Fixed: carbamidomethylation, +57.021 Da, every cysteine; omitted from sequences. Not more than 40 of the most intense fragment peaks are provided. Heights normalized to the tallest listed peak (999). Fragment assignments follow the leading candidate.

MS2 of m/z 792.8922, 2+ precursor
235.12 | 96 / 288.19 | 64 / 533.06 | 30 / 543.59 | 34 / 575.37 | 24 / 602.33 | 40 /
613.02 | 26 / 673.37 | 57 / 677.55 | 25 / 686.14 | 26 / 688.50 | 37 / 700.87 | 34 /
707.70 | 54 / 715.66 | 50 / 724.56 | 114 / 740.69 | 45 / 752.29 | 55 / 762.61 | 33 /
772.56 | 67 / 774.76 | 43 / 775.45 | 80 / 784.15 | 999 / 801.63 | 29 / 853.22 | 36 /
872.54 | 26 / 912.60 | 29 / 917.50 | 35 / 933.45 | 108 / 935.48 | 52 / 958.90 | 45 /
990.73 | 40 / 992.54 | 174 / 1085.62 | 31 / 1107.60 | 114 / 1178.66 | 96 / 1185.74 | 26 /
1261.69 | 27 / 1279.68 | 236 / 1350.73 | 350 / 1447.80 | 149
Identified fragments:
602.33 → y6
673.37 → y7
772.56 → y8
935.48 → y9
992.54 → y10
1107.60 → y11
1178.66 → y12
1279.68 → y13
1350.73 → y14
1447.80 → y15
724.56 → y15²⁺
235.12 → b2
912.60 → b9
917.50 → y9-H2O
1261.69 → y13-H2O
288.19 → b3-H2O
575.37 → b6-H2O
784.15 → prec-H2O²⁺
Proposed sequence: HPATADGYVAGAAVER
Confidence: 99%
PTMs: none; Precursor mass error: +0.4 ppm; Cleavages seen: 10 of 15; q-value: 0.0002; Neutral mass: 1583.770 Da

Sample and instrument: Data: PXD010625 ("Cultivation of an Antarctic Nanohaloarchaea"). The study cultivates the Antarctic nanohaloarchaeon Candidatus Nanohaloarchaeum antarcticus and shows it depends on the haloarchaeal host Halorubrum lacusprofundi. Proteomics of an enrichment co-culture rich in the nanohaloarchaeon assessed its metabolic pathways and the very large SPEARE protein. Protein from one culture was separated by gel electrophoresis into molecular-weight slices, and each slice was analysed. Conditions of this sample: run type: fraction series; organism: Candidatus Nanohaloarchaeum antarcticus with Halorubrum lacusprofundi (enrichment co-culture); material: cells (whole cell protein extract); extract: SDS-PAGE gel slice, in-gel trypsin digest; fraction: gel slice 52-95 kDa. Proteolysis: trypsin. Instrument: Orbitrap Fusion Lumos. The fragment scans are low resolution (about ±0.5 m/z).